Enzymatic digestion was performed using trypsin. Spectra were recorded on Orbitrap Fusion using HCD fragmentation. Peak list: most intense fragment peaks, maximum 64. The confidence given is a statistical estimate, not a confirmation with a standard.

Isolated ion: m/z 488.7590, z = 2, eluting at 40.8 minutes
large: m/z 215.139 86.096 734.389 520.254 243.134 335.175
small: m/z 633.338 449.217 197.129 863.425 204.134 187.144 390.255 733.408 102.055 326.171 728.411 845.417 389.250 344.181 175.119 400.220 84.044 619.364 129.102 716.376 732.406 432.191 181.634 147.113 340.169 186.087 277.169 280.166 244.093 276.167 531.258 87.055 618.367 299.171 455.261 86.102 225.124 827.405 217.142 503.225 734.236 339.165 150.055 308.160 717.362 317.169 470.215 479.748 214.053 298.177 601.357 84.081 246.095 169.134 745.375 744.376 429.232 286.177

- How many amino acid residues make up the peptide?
  It has 9 residues.

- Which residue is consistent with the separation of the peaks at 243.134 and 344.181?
  The spacing of 101.047 matches threonine (T), whose residue mass is 101.048.

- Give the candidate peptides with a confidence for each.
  {"LETIANMGK": "99%"}

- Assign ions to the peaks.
  - immonium E-H2O, 84.044
- immonium K-NH3, 84.081
- immonium L/I, 86.096
- immonium N, 87.055
- immonium E, 102.055
- y1-H2O+, 129.102
- y1+, 147.113
- internal AN, 186.087
- y2+, 204.134
- a2+, 215.139
- b2-H2O+, 225.124
- b2+, 243.134
- internal TIA, 286.177
- internal IAN, 299.171
- b3-H2O+, 326.171
- y3+, 335.175
- b3+, 344.181
- internal TIAN, 400.220
- y4-NH3+, 432.191
- y4+, 449.217
- y5-NH3+, 503.225
- y5+, 520.254
- y6+, 633.338
- y7-H2O+, 716.376
- y7-NH3+, 717.362
- y7+, 734.389
- y8-H2O+, 845.417
- y8+, 863.425

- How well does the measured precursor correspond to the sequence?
  Expected m/z 488.7602; deviation -2.5 ppm.